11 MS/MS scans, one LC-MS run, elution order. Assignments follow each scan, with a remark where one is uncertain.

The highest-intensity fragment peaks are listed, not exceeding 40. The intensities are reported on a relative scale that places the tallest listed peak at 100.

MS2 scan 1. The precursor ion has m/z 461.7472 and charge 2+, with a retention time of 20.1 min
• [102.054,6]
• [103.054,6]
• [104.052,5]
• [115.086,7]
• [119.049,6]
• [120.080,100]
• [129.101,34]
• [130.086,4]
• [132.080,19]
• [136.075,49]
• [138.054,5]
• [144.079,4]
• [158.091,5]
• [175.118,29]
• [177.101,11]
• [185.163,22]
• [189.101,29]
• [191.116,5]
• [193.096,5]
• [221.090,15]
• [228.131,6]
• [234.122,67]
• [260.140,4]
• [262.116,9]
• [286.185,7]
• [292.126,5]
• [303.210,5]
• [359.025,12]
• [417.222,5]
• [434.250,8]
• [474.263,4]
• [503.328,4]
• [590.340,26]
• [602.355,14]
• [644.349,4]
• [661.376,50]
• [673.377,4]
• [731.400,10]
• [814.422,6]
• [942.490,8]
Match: unassigned

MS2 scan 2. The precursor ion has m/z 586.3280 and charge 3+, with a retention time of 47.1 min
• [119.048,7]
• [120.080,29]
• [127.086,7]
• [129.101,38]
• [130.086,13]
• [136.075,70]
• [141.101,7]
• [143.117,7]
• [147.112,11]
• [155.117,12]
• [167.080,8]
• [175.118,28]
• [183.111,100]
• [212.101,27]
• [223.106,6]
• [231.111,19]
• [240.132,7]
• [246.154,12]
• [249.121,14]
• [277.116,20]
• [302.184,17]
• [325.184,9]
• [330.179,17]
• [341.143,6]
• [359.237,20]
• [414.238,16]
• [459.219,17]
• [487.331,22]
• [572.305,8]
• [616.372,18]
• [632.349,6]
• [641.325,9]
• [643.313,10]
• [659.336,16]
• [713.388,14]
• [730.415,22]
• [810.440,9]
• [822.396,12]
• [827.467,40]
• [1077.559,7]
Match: GLRDFAK[+57.0215]DNPNLVIK
Posterior probability: 20%
Not ruled out: [+57.0215]-GLRDFAKDNPNLVIK (prob. 5%); something unlisted (prob. 75%)
Annotation for the first candidate:
• [119.048,7] ?
• [120.080,29] imm F
• [127.086,7] ?
• [129.101,38] y1-H2O
• [130.086,13] y1-NH3
• [136.075,70] ?
• [141.101,7] ?
• [143.117,7] a2
• [147.112,11] y1
• [155.117,12] ?
• [167.080,8] ?
• [175.118,28] ?
• [183.111,100] ?
• [212.101,27] ?
• [223.106,6] ?
• [231.111,19] ?
• [240.132,7] ?
• [246.154,12] ?
• [249.121,14] ?
• [277.116,20] ?
• [302.184,17] ?
• [325.184,9] ?
• [330.179,17] ?
• [341.143,6] ?
• [359.237,20] ?
• [414.238,16] b7-H2O²⁺
• [459.219,17] ?
• [487.331,22] ?
• [572.305,8] ?
• [616.372,18] ?
• [632.349,6] ?
• [641.325,9] ?
• [643.313,10] b11²⁺
• [659.336,16] ?
• [713.388,14] ?
• [730.415,22] ?
• [810.440,9] ?
• [822.396,12] ?
• [827.467,40] b7-H2O
• [1077.559,7] ?

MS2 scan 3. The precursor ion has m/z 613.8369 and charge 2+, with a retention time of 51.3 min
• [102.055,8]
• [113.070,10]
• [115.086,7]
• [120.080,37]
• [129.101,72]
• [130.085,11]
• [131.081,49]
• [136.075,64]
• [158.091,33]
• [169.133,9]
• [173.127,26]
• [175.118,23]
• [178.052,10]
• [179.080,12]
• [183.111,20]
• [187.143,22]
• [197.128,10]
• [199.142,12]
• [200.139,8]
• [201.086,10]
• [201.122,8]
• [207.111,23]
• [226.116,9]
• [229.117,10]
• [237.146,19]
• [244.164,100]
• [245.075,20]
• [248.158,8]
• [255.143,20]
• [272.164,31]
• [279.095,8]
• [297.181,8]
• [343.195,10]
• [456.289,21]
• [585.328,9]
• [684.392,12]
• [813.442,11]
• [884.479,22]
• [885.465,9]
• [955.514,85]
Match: [+57.0215]-TLAAEVEAIPR
Posterior probability: 55%
Not ruled out: something unlisted (prob. 45%)
Annotation:
• [102.055,8] imm E
• [113.070,10] ?
• [115.086,7] ?
• [120.080,37] ?
• [129.101,72] ?
• [130.085,11] ?
• [131.081,49] a1
• [136.075,64] ?
• [158.091,33] y1-NH3
• [169.133,9] ?
• [173.127,26] ?
• [175.118,23] y1
• [178.052,10] ?
• [179.080,12] ?
• [183.111,20] ?
• [187.143,22] ?
• [197.128,10] ?
• [199.142,12] ?
• [200.139,8] ?
• [201.086,10] int. AE
• [201.122,8] int. EV-CO
• [207.111,23] ?
• [226.116,9] ?
• [229.117,10] int. EV
• [237.146,19] ?
• [244.164,100] a2
• [245.075,20] ?
• [248.158,8] ?
• [255.143,20] y2-NH3
• [272.164,31] b2
• [279.095,8] ?
• [297.181,8] ?
• [343.195,10] b3
• [456.289,21] y4
• [585.328,9] y5
• [684.392,12] y6
• [813.442,11] y7
• [884.479,22] y8
• [885.465,9] ?
• [955.514,85] b9

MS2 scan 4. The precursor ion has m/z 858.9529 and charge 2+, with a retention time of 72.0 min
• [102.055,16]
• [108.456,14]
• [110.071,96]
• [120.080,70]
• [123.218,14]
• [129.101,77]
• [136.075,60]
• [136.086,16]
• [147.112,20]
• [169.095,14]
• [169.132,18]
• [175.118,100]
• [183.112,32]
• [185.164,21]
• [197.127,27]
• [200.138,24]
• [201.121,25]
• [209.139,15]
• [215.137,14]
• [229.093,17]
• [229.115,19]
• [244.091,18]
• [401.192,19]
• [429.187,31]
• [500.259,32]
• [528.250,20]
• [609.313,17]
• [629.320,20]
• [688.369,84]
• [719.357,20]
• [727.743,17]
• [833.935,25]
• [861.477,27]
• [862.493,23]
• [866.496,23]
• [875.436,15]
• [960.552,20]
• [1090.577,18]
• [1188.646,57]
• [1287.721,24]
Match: AGYHVVEVPITFVER via the M+1 peak
Posterior probability: 70%
Not ruled out: something unlisted (prob. 30%)
Annotation:
• [102.055,16] imm E
• [108.456,14] ?
• [110.071,96] imm H
• [120.080,70] imm F
• [123.218,14] ?
• [129.101,77] ?
• [136.075,60] imm Y
• [136.086,16] ?
• [147.112,20] ?
• [169.095,14] ?
• [169.132,18] int. VP-CO
• [175.118,100] y1
• [183.112,32] ?
• [185.164,21] ?
• [197.127,27] int. VP
• [200.138,24] ?
• [201.121,25] int. VE-CO
• [209.139,15] ?
• [215.137,14] int. IT
• [229.093,17] ?
• [229.115,19] int. VE
• [244.091,18] ?
• [401.192,19] a4
• [429.187,31] b4
• [500.259,32] a5
• [528.250,20] b5
• [609.313,17] b6-H2O
• [629.320,20] ?
• [688.369,84] ?
• [719.357,20] ?
• [727.743,17] ?
• [833.935,25] ?
• [861.477,27] y7
• [862.493,23] ?
• [866.496,23] ?
• [875.436,15] ?
• [960.552,20] y8
• [1090.577,18] ?
• [1188.646,57] y10
• [1287.721,24] y11

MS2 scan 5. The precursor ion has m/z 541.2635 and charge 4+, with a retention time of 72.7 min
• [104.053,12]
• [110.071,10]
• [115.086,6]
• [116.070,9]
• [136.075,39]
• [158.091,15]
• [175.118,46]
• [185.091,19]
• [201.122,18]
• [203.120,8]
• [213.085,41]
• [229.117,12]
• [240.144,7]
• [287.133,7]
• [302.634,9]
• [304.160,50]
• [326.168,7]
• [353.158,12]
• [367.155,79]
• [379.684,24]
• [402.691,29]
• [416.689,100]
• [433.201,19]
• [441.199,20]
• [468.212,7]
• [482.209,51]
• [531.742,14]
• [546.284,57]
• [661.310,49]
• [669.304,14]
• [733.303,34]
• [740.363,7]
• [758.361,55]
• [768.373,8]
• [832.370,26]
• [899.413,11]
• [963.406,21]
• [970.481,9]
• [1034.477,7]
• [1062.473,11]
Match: M[+15.9949]RHYEVMVILDPDLEER via the M+1 peak
Posterior probability: 99%
Calculated mass: 2160.0344 Da | Intensity explained: 91% | Bond coverage: 12 of 16
Annotation:
• [104.053,12] imm M
• [110.071,10] imm H
• [115.086,6] ?
• [116.070,9] ?
• [136.075,39] imm Y
• [158.091,15] y1-NH3
• [175.118,46] y1
• [185.091,19] int. DP-CO
• [201.122,18] int. EV-CO
• [203.120,8] ?
• [213.085,41] int. DP
• [229.117,12] int. EV
• [240.144,7] b2-CH4SO
• [287.133,7] y2-NH3
• [302.634,9] b4²⁺
• [304.160,50] y2
• [326.168,7] int. LDP
• [353.158,12] ?
• [367.155,79] b5²⁺
• [379.684,24] y6²⁺
• [402.691,29] ?
• [416.689,100] b6²⁺
• [433.201,19] y3
• [441.199,20] b3
• [468.212,7] ?
• [482.209,51] b7²⁺
• [531.742,14] b8²⁺
• [546.284,57] y4
• [661.310,49] y5
• [669.304,14] b5-CH4SO
• [733.303,34] b5
• [740.363,7] ?
• [758.361,55] y6
• [768.373,8] b6-CH4SO
• [832.370,26] b6
• [899.413,11] b7-CH4SO
• [963.406,21] b7
• [970.481,9] ?
• [1034.477,7] a8
• [1062.473,11] b8

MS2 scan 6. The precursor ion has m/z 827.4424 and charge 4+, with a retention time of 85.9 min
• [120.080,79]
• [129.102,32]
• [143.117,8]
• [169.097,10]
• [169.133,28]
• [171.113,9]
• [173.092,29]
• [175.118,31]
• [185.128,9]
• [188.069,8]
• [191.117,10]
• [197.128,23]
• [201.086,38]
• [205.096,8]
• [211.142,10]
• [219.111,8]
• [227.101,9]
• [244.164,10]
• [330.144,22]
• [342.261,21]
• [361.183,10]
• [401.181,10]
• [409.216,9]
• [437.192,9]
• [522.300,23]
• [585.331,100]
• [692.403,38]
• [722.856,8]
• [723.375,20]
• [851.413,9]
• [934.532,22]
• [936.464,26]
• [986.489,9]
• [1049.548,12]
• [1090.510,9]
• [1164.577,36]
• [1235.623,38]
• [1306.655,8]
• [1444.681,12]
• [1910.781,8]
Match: LPAPSGFKAPVVVAVGLGAEPEKDAGFDPEALR via the M+2 peak
Posterior probability: 60%
Not ruled out: something unlisted (prob. 40%)
Annotation:
• [120.080,79] imm F
• [129.102,32] ?
• [143.117,8] ?
• [169.097,10] ?
• [169.133,28] ?
• [171.113,9] ?
• [173.092,29] ?
• [175.118,31] y1
• [185.128,9] ?
• [188.069,8] ?
• [191.117,10] ?
• [197.128,23] ?
• [201.086,38] ?
• [205.096,8] ?
• [211.142,10] b2
• [219.111,8] ?
• [227.101,9] ?
• [244.164,10] ?
• [330.144,22] ?
• [342.261,21] ?
• [361.183,10] ?
• [401.181,10] ?
• [409.216,9] ?
• [437.192,9] ?
• [522.300,23] ?
• [585.331,100] y5
• [692.403,38] ?
• [722.856,8] y13²⁺
• [723.375,20] ?
• [851.413,9] y16²⁺
• [934.532,22] ?
• [936.464,26] y18²⁺
• [986.489,9] ?
• [1049.548,12] ?
• [1090.510,9] y10
• [1164.577,36] ?
• [1235.623,38] ?
• [1306.655,8] ?
• [1444.681,12] y13
• [1910.781,8] ?

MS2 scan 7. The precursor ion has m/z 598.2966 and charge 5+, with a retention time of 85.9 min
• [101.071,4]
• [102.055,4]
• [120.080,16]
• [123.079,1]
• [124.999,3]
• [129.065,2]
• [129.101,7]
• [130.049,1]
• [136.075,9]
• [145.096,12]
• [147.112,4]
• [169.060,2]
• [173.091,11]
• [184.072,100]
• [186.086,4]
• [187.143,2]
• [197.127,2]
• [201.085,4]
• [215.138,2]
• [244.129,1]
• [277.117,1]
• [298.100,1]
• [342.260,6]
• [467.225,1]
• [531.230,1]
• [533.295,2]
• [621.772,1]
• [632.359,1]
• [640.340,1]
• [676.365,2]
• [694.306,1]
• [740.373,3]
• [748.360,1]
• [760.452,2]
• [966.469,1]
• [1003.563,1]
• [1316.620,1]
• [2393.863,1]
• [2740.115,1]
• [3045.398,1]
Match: TAAASEYTLGQ[+0.9840]EITAEAFESGVKVDVTAK
Posterior probability: 70%
Not ruled out: TAAASEYTLGQEITAEAFESGVKVDVTAK via the M+1 peak (prob. 20%)
Annotation for the first candidate:
• [101.071,4] ?
• [102.055,4] imm E
• [120.080,16] imm F
• [123.079,1] ?
• [124.999,3] ?
• [129.065,2] ?
• [129.101,7] y1-H2O
• [130.049,1] ?
• [136.075,9] imm Y
• [145.096,12] a2
• [147.112,4] y1
• [169.060,2] ?
• [173.091,11] b2
• [184.072,100] ?
• [186.086,4] ?
• [187.143,2] ?
• [197.127,2] ?
• [201.085,4] ?
• [215.138,2] ?
• [244.129,1] b3
• [277.117,1] ?
• [298.100,1] ?
• [342.260,6] ?
• [467.225,1] ?
• [531.230,1] b6
• [533.295,2] y5
• [621.772,1] ?
• [632.359,1] y6
• [640.340,1] y12²⁺
• [676.365,2] ?
• [694.306,1] b7
• [740.373,3] y14²⁺
• [748.360,1] ?
• [760.452,2] y7
• [966.469,1] ?
• [1003.563,1] y10
• [1316.620,1] ?
• [2393.863,1] ?
• [2740.115,1] ?
• [3045.398,1] ?

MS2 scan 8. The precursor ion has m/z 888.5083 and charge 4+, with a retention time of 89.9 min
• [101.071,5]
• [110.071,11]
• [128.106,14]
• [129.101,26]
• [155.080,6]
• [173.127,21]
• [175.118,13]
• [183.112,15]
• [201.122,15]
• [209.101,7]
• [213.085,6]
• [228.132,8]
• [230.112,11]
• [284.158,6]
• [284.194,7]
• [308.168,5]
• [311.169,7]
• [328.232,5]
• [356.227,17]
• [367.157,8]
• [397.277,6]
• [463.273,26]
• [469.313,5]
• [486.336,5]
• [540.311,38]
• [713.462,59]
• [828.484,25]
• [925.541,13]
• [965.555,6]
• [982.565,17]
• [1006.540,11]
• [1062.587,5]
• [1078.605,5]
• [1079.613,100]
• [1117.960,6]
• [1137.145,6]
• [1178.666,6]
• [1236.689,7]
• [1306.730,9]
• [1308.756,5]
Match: VTTQNLTVHAVDAEKGLLLIKGAVPGPN[+0.9840]GGLVLVR
Posterior probability: 90%
Calculated mass: 3550.0247 Da | Error: -5.8 ppm | Intensity explained: 85% | Bond coverage: 11 of 34
Annotation:
• [101.071,5] imm Q
• [110.071,11] imm H
• [128.106,14] ?
• [129.101,26] ?
• [155.080,6] int. PG
• [173.127,21] a2
• [175.118,13] y1
• [183.112,15] b2-H2O
• [201.122,15] b2
• [209.101,7] int. HA
• [213.085,6] int. PN[+0.9840]
• [228.132,8] int. NL
• [230.112,11] int. TQ
• [284.158,6] b3-H2O
• [284.194,7] int. GLL
• [308.168,5] int. VHA
• [311.169,7] ?
• [328.232,5] ?
• [356.227,17] int. KGAV
• [367.157,8] int. PGPN[+0.9840]
• [397.277,6] int. GLLL
• [463.273,26] y9²⁺
• [469.313,5] y4-NH3
• [486.336,5] y4
• [540.311,38] y11²⁺
• [713.462,59] y7
• [828.484,25] y8
• [925.541,13] y9
• [965.555,6] y29³⁺
• [982.565,17] y10
• [1006.540,11] ?
• [1062.587,5] y11-NH3
• [1078.605,5] ?
• [1079.613,100] y11
• [1117.960,6] ?
• [1137.145,6] ?
• [1178.666,6] y12
• [1236.689,7] b24²⁺
• [1306.730,9] y14
• [1308.756,5] ?

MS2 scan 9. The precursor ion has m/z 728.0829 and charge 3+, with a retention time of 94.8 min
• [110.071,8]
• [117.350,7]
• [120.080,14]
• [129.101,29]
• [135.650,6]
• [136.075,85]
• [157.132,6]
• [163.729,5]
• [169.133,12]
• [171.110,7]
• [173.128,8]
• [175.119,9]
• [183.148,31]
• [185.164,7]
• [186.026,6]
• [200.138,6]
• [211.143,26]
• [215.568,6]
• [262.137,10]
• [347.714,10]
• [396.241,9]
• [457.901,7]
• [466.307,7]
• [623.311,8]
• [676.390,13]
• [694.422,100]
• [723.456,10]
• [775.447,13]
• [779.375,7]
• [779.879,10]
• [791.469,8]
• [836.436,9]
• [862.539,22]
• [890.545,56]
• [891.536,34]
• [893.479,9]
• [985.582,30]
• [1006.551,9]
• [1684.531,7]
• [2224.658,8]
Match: RPVIIDPVYGSPLVTSLIN[+0.9840]K
Posterior probability: 90%
Calculated mass: 2181.2409 Da | Error: -6.4 ppm | Intensity explained: 67% | Bond coverage: 8 of 19
Annotation:
• [110.071,8] ?
• [117.350,7] ?
• [120.080,14] ?
• [129.101,29] y1-H2O
• [135.650,6] ?
• [136.075,85] imm Y
• [157.132,6] ?
• [163.729,5] ?
• [169.133,12] ?
• [171.110,7] ?
• [173.128,8] ?
• [175.119,9] ?
• [183.148,31] int. PL-CO
• [185.164,7] ?
• [186.026,6] ?
• [200.138,6] ?
• [211.143,26] int. PL
• [215.568,6] ?
• [262.137,10] y2
• [347.714,10] b6²⁺
• [396.241,9] b7²⁺
• [457.901,7] ?
• [466.307,7] b4
• [623.311,8] ?
• [676.390,13] y6
• [694.422,100] b6
• [723.456,10] ?
• [775.447,13] y7
• [779.375,7] ?
• [779.879,10] ?
• [791.469,8] b7
• [836.436,9] ?
• [862.539,22] a8
• [890.545,56] b8
• [891.536,34] ?
• [893.479,9] ?
• [985.582,30] y9
• [1006.551,9] ?
• [1684.531,7] ?
• [2224.658,8] ?

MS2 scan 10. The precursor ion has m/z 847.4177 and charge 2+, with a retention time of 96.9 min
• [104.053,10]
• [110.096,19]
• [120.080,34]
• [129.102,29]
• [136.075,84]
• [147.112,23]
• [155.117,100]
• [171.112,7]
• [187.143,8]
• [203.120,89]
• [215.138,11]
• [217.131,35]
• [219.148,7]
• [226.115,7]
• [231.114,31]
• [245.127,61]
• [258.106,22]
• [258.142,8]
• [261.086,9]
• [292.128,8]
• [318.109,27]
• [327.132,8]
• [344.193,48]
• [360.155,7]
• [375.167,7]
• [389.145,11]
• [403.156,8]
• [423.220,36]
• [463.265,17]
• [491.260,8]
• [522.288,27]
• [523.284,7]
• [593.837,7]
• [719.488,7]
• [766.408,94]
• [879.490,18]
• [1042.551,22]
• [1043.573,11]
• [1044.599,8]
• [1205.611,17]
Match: VMEGAYYLPFVFEK via the M+1 peak
Posterior probability: 99%
Calculated mass: 1691.8269 Da | Intensity explained: 77% | Bond coverage: 9 of 13
Annotation:
• [104.053,10] imm M
• [110.096,19] ?
• [120.080,34] imm F
• [129.102,29] y1-H2O
• [136.075,84] imm Y
• [147.112,23] y1
• [155.117,100] ?
• [171.112,7] ?
• [187.143,8] ?
• [203.120,89] a2
• [215.138,11] ?
• [217.131,35] int. PF-CO
• [219.148,7] ?
• [226.115,7] ?
• [231.114,31] b2
• [245.127,61] int. PF
• [258.106,22] int. EGA
• [258.142,8] y2-H2O
• [261.086,9] int. ME
• [292.128,8] int. GAY
• [318.109,27] int. MEG
• [327.132,8] int. YY
• [344.193,48] int. PFV
• [360.155,7] b3
• [375.167,7] ?
• [389.145,11] int. MEGA
• [403.156,8] ?
• [423.220,36] y3
• [463.265,17] ?
• [491.260,8] int. PFVF
• [522.288,27] y4
• [523.284,7] ?
• [593.837,7] ?
• [719.488,7] ?
• [766.408,94] y6
• [879.490,18] y7
• [1042.551,22] y8
• [1043.573,11] ?
• [1044.599,8] ?
• [1205.611,17] y9

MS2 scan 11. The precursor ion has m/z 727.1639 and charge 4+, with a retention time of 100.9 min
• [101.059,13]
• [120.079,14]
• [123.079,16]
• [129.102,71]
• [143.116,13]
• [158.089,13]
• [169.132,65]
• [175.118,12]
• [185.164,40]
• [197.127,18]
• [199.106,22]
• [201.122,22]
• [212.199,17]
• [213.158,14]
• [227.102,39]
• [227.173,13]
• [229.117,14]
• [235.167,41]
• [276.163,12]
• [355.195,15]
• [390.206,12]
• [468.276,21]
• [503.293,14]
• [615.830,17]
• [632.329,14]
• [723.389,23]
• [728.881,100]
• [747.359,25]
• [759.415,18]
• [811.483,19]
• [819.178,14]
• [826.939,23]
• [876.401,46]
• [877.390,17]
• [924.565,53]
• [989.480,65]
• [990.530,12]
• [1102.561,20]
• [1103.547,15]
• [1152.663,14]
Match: VLDKLLELVEVPVPEKLLEDEINTR via the M+2 peak
Posterior probability: 99%
Calculated mass: 2902.6267 Da | Intensity explained: 74% | Bond coverage: 16 of 24
Annotation:
• [101.059,13] ?
• [120.079,14] ?
• [123.079,16] ?
• [129.102,71] ?
• [143.116,13] ?
• [158.089,13] y1-NH3
• [169.132,65] int. VP-CO
• [175.118,12] y1
• [185.164,40] a2
• [197.127,18] int. VP
• [199.106,22] int. PE-CO
• [201.122,22] int. LD-CO
• [212.199,17] ?
• [213.158,14] b2
• [227.102,39] int. PE
• [227.173,13] int. LL
• [229.117,14] int. LD
• [235.167,41] ?
• [276.163,12] y2
• [355.195,15] int. PEK
• [390.206,12] y3
• [468.276,21] int. PEKL
• [503.293,14] y4
• [615.830,17] y10²⁺
• [632.329,14] y5
• [723.389,23] ?
• [728.881,100] y12²⁺
• [747.359,25] y6
• [759.415,18] ?
• [811.483,19] b7
• [819.178,14] ?
• [826.939,23] y14²⁺
• [876.401,46] y7
• [877.390,17] ?
• [924.565,53] b8
• [989.480,65] y8
• [990.530,12] y17²⁺
• [1102.561,20] y9
• [1103.547,15] ?
• [1152.663,14] b10

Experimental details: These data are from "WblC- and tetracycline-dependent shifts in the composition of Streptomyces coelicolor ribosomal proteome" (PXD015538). The sample under study is from Streptomyces coelicolor A3(2). Conditions of this sample: strain: A3(2); material: 70S ribosome fraction; genotype: wblC deletion mutant; treatment: tetracycline; dose: 0.25 µg/ml; time: 2 h. Cleaved with trypsin. Recorded with HCD fragmentation (instrument: Q Exactive).